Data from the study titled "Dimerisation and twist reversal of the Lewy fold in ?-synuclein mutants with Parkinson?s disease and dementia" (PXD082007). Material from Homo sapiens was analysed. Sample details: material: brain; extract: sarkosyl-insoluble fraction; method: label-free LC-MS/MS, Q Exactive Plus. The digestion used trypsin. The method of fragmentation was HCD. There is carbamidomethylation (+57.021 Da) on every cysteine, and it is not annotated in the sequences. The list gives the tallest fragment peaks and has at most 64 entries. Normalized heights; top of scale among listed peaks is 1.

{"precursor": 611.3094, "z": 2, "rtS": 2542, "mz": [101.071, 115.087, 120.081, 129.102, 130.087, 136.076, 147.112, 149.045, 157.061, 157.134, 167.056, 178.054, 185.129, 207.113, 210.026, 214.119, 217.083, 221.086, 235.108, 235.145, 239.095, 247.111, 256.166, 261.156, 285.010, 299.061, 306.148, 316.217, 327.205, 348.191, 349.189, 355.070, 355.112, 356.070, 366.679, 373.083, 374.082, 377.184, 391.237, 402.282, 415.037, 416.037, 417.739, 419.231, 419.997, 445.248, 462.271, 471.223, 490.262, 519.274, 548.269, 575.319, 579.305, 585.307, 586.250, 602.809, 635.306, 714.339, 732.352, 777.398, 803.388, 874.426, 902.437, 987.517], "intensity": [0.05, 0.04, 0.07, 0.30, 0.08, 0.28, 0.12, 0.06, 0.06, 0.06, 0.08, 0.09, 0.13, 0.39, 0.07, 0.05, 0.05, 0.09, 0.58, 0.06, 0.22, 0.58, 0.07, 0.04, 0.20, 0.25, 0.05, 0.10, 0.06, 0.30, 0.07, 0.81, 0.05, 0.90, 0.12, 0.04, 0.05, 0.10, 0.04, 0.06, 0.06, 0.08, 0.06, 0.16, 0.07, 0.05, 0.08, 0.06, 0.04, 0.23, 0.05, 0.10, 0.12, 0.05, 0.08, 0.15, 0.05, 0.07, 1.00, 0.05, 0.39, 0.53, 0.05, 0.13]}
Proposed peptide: AYIAAPSGSAADK
Confidence: firm, 99%
Other contenders: none close
Formula: C53H84N14O19
Monoisotopic mass: 1220.6037 Da
Mass error: +0.4 ppm
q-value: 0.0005
Protein: Bifunctional purine biosynthesis protein ATIC (ATIC, P31939)
Location: 557-569
Labelled peaks:
129.10 → y1-H2O
130.09 → y1-NH3
136.08 → Y immonium
147.11 → y1
157.13 → internal-IA-CO
185.13 → internal-IA
207.11 → a2
235.11 → b2
256.17 → internal-IAA
348.19 → b3
366.68 → y8(2+)
419.23 → b4
462.27 → a5
471.22 → internal-PSGSAA
490.26 → b5
548.27 → y6
635.31 → y7
714.34 → y8-H2O
732.35 → y8
803.39 → y9
874.43 → y10
987.52 → y11